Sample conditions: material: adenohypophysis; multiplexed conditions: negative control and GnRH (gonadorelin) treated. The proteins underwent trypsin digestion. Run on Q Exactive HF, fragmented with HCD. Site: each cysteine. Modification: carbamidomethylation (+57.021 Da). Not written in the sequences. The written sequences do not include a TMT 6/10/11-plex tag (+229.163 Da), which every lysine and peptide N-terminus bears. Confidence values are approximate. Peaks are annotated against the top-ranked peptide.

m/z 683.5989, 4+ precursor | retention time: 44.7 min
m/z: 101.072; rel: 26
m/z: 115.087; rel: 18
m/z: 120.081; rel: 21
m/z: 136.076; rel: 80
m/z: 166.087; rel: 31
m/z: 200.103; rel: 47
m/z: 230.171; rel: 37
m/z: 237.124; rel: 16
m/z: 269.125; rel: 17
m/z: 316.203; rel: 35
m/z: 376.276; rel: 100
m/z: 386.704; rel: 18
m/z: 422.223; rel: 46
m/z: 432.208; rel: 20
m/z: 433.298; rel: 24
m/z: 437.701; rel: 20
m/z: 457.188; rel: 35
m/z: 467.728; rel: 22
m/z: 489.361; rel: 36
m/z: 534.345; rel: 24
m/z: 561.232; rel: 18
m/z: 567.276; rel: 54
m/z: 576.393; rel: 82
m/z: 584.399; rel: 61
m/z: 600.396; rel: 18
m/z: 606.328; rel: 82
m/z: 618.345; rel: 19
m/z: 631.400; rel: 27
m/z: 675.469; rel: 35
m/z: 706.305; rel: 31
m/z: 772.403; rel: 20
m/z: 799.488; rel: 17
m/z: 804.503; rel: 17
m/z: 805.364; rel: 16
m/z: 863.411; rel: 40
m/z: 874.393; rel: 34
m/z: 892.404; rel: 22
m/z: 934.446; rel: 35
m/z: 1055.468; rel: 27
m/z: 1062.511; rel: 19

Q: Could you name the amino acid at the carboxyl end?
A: K = lysine.

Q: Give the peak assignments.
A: 376.276 y1+ +K; 489.361 y2+ +I; 576.393 y3+ +S; 804.503 y5+ +EV; 618.345 y9++; 706.305 b5+; 892.404 b7+ +VS; 1055.468 b8+ +Y; 874.393 b7-H2O+; 269.125 PGN internal; 561.232 PGNYE internal; 101.072 Q immonium; 136.076 Y immonium; 230.171 cleaved tag

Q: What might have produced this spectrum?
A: N[Deamidated]GSCGVSYIAQEPGNYEVSIK [probable, 95%]

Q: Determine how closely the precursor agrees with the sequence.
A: Theory gives m/z 683.5967; the error is then +3.2 ppm.